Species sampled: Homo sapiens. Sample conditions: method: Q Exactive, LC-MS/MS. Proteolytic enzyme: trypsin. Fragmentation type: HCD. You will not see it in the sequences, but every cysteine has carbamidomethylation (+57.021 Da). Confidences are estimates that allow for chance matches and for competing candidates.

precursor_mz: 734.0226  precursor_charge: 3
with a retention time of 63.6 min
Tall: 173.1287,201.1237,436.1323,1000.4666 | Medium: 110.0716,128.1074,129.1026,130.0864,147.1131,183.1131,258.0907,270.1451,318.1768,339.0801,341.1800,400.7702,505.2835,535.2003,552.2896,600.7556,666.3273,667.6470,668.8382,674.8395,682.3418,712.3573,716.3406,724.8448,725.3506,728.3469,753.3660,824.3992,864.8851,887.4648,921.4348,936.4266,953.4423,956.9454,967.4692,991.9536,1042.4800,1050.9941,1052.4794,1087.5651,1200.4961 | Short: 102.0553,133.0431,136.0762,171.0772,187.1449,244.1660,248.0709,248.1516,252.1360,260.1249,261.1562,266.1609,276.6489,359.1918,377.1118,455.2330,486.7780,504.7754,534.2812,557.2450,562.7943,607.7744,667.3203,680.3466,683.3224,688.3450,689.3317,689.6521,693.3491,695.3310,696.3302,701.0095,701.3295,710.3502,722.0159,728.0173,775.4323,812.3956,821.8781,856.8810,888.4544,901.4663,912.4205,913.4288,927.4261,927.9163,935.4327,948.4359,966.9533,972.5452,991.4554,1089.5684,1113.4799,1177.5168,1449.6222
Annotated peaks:
147.1131 y1
261.1562 y2
318.1768 y3
455.2330 y4
552.2896 y5
276.6489 y5^2+
666.3273 y6
753.3660 y7
824.3992 y8
953.4423 y9
1113.4799 y10
557.2450 y10^2+
1200.4961 y11
600.7556 y11^2+
864.8851 y16^2+
921.4348 y17^2+
956.9454 y18^2+
1000.4666 y19^2+
1050.9941 y20^2+
201.1237 b2
359.1918 b4
887.4648 b9
1087.5651 b11
129.1026 y1-H2O
130.0864 y1-NH3
935.4327 y9-H2O
936.4266 y9-NH3
912.4205 y17-H2O^2+
948.4359 y18-NH3^2+
991.4554 y19-H2O^2+
991.9536 y19-NH3^2+
1042.4800 y20-NH3^2+
183.1131 b2-H2O
270.1451 b3-H2O
341.1800 b4-H2O
173.1287 a2
728.0173 precursor-H2O^3+
728.3469 precursor-NH3^3+
248.0709 internal-SC
260.1249 internal-TSA
377.1118 internal-SCE
102.0553 imm. E
110.0716 imm. H
133.0431 imm. C(cam)
Candidate peptides:
- VTSALSRDGISCEASNPHGNK 99%
PTMs: only the fixed ones
Mass error: +5.5 ppm
Share of listed intensity explained: 54%
From protein: Basal cell adhesion molecule (BCAM, P50895)
Residues: 511-531
Organism: Homo sapiens
Residues the ladder does not order: S6-G9